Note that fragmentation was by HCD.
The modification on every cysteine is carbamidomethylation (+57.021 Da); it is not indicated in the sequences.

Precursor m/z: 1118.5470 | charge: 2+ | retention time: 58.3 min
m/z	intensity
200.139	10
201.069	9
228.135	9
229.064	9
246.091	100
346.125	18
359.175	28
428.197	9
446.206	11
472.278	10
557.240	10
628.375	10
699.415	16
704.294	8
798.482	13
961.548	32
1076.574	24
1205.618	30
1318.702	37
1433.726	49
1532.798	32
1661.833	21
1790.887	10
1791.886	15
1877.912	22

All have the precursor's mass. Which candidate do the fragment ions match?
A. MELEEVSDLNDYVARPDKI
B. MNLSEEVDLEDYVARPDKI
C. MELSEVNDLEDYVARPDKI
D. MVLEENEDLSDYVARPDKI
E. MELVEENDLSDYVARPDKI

B. In terms of matched b and y ions, the counts are 6 for A, 17 for B, 9 for C, 6 for D and 6 for E.

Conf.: 0.99
Matched peaks: 200.139: internal NL-CO, 228.135: internal NL, 229.064: b2-NH3, 246.091: b2, 346.125: internal SEE, 359.175: b3, 428.197: b4-H2O, 446.206: b4, 472.278: y4, 557.240: b5-H2O, 628.375: y5, 699.415: y6, 704.294: b6, 798.482: y7, 961.548: y8, 1076.574: y9, 1205.618: y10, 1318.702: y11, 1433.726: y12, 1532.798: y13, 1661.833: y14, 1790.887: y15, 1791.886: y15 isotope, 1877.912: y16